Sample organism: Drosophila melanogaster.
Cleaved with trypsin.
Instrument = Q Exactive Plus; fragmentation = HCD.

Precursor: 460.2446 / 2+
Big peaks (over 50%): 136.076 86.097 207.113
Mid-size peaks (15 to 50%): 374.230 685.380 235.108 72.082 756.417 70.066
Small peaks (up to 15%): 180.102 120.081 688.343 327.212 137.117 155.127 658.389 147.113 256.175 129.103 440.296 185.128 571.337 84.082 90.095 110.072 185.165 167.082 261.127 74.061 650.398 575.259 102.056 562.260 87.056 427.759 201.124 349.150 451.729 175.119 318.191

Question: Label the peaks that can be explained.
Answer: 155.127 (y1 +K[Label:13C(6)15N(2)]), 256.175 (y2 +T), 327.212 (y3 +A), 440.296 (y4 +L), 571.337 (y5 +M), 685.380 (y6 +N), 756.417 (y7 +A), 235.108 (b2 +YA), 349.150 (b3 +N), 137.117 (y1-H2O), 575.259 (b5-H2O), 207.113 (a2), 451.729 (prec-NH3++), 185.128 (int(LA)), 74.061 (Imm-T), 86.097 (Imm-L/I), 87.056 (Imm-N), 136.076 (Imm-Y)

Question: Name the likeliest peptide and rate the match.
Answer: YANMLATK[Label:13C(6)15N(2)] 99%

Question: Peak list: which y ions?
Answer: y1, y2, y3, y4, y5, y6 and y7.

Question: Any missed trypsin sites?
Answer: The peptide contains none.

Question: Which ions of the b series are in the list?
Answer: b2 and b3.